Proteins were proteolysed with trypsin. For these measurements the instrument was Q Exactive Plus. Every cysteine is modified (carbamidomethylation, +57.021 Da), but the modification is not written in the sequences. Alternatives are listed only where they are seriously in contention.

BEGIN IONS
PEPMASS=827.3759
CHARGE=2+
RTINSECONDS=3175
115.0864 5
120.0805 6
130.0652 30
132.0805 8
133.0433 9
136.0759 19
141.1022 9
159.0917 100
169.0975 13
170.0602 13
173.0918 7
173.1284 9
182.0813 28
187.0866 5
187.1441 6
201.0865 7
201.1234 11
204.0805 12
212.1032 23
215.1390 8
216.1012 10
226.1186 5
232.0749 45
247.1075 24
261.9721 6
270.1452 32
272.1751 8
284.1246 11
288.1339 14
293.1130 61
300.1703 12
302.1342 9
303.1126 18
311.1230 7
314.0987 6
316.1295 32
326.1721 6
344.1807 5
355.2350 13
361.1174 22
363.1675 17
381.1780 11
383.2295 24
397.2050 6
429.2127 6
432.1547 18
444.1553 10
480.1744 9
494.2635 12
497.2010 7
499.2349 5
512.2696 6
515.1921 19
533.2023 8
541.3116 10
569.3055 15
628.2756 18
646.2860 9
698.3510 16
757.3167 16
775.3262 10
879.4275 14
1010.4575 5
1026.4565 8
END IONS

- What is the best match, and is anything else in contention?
  ACAETIEPATLWEY
Confidence in the match: 99%
Also possible: none found

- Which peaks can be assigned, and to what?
  133.0433 (immonium C(cam)); 136.0759 (immonium Y); 141.1022 (internal-PA-CO); 159.0917 (immonium W); 169.0975 (internal-PA); 173.0918 (internal-AT); 182.0813 (y_1); 187.1441 (internal-TI-CO); 201.0865 (internal-AE); 204.0805 (a_2); 215.1390 (internal-TI); 232.0749 (b_2); 270.1452 (internal-PAT); 272.1751 (internal-LW-CO); 284.1246 (internal-AET-H2O); 288.1339 (internal-WE-CO); 293.1130 (y_2-H2O); 300.1703 (internal-LW); 302.1342 (internal-AET); 303.1126 (b_3); 311.1230 (y_2); 316.1295 (internal-WE); 326.1721 (internal-ETI-H2O); 344.1807 (internal-ETI); 361.1174 (internal-CAE); 383.2295 (internal-PATL); 429.2127 (internal-LWE); 432.1547 (b_4); 497.2010 (y_3); 515.1921 (b_5-H2O); 533.2023 (b_5); 569.3055 (internal-PATLW); 628.2756 (b_6-H2O); 646.2860 (b_6); 698.3510 (internal-PATLWE); 757.3167 (b_7-H2O); 775.3262 (b_7); 879.4275 (y_7); 1026.4565 (b_10-H2O)